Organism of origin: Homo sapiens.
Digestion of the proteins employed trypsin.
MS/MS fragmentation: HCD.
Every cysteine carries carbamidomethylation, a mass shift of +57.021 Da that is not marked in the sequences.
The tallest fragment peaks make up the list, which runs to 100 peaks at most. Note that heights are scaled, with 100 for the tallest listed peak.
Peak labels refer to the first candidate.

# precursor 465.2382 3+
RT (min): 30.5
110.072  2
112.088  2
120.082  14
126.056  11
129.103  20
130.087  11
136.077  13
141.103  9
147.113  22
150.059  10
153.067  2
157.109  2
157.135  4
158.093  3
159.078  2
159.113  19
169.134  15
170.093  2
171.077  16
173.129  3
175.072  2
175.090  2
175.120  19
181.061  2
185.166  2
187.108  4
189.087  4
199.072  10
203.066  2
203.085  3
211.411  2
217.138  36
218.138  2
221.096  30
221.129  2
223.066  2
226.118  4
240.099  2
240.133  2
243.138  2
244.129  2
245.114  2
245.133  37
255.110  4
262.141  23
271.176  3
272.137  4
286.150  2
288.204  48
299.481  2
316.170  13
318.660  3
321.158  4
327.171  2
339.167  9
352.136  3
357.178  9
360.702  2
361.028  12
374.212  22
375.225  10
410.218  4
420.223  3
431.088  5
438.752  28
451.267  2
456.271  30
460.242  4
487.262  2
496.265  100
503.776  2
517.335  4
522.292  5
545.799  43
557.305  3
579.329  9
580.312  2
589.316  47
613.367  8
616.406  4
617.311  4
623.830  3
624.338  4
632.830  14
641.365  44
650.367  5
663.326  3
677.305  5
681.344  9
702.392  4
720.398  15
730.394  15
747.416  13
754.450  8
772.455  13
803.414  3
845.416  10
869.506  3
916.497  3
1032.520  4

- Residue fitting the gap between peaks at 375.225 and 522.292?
  gap=147.067; residue=phenylalanine (F); residue mass=147.068

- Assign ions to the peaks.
  112.088 -> imm R-NH3, 120.082 -> imm F, 129.103 -> y1-H2O+, 130.087 -> y1-NH3+, 147.113 -> y1+, 189.087 -> a2+, 199.072 -> b2-H2O+, 244.129 -> y2-H2O+, 245.114 -> y2-NH3+, 262.141 -> y2+, 360.702 -> y6++, 375.225 -> y3+, 438.752 -> y7++, 487.262 -> y8-H2O++, 496.265 -> y8++, 522.292 -> y4+, 545.799 -> y9++, 580.312 -> y10-H2O++, 589.316 -> y10++, 623.830 -> y11-H2O++, 632.830 -> y11++, 720.398 -> y6+

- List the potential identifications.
  ESSVDRPTFLDK
Posterior probability: 99%
Could also be: -

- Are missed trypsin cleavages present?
  Zero missed sites.